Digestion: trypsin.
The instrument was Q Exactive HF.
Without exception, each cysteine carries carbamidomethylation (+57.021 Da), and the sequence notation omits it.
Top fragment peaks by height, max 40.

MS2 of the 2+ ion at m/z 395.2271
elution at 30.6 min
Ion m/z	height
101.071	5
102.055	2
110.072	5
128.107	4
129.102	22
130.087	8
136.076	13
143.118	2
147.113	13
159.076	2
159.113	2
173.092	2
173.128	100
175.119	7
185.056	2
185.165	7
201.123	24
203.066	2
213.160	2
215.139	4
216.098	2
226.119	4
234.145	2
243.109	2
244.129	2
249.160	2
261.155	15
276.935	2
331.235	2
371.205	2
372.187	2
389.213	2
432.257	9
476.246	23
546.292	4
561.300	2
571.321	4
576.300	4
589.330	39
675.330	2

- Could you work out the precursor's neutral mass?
  M = (m/z − 1.00728) × 2 = 788.440 Da.

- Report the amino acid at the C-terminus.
  K, that is, lysine.

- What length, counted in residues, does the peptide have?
  A total of 7 residues.

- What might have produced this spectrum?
  SLLSQNK (98%)

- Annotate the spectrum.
  a2 173.13, y5 589.33, b2 201.12, y4 476.25, y1-H2O 129.10, y2 261.16, y1 147.11, y1-NH3 130.09, imm. Q 101.07, y5-H2O 571.32, y3-H2O 371.21, y3-NH3 372.19, int(QN) 243.11, int(SQ) 216.10, y3 389.21, y2-NH3 244.13

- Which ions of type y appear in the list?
  y1, y2, y3, y4 and y5.

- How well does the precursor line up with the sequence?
  m/z (calc) = 395.2269; error = +0.5 ppm.